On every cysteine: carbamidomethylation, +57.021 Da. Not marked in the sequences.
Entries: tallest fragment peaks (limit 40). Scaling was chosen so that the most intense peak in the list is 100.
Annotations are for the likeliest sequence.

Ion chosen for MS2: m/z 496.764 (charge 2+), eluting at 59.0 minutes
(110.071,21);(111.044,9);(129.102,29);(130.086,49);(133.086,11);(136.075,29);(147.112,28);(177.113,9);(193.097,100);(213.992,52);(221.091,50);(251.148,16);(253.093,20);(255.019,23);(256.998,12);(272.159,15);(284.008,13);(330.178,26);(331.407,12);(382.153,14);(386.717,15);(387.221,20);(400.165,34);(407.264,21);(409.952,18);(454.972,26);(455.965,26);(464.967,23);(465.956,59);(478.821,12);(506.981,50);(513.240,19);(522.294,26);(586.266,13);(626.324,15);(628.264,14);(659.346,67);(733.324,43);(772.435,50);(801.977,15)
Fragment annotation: 147.112 [y1], 407.264 [y3], 522.294 [y4], 659.346 [y5], 330.178 [y5^2], 772.435 [y6], 386.717 [y6^2], 221.091 [b2], 586.266 [b5], 733.324 [b6], 129.102 [y1-18], 130.086 [y1-17], 193.097 [a2], 251.148 [int. LH], 253.093 [int. HD], 513.240 [int. LHDF], 110.071 [imm H], 136.075 [imm Y]
Candidates, best first:
#1 GYLHDFLK	99%
Organism: Homo sapiens

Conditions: This one is from Homo sapiens. Peptide fragmentation: HCD.